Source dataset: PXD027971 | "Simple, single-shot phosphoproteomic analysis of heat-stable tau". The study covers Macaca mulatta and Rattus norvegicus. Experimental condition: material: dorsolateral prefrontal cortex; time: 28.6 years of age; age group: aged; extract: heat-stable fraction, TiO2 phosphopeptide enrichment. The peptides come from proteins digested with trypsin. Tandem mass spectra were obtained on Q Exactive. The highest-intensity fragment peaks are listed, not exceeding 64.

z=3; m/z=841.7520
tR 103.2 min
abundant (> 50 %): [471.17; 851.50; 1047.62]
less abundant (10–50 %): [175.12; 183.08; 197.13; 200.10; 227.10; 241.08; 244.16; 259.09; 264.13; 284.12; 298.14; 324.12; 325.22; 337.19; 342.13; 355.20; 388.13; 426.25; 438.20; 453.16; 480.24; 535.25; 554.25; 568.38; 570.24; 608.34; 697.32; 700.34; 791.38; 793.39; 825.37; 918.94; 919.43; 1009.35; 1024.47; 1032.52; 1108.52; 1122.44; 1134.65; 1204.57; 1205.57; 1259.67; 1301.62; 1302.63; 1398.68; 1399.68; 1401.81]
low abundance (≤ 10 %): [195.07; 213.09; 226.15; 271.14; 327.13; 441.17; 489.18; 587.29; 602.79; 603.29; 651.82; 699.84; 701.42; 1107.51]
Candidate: AQAGGGS(+79.97)PTSDLPGLSPVPGEPVKPK 0.75; AQAGGGSPTS(+79.97)DLPGLSPVPGEPVKPK 0.10; AQAGGGSPT(+79.97)SDLPGLSPVPGEPVKPK 0.05
Fragment ions for the first candidate: 851.50 [y8], 1047.62 [y10], 200.10 [b2], 426.25 [y8^2], 1401.81 [y14], 568.38 [y5], 1032.52 [y20-18^2], 1134.65 [y11], 608.34 [PGEPVK internal], 1024.47 [b12-98], 183.08 [b2-17], 325.22 [PVK internal], 244.16 [y2], 355.20 [PGLS internal], 1122.44 [b12], 284.12 [PGE internal], 1009.35 [b11], 480.24 [PVPGE internal], 271.14 [b3], 226.15 [y2-18]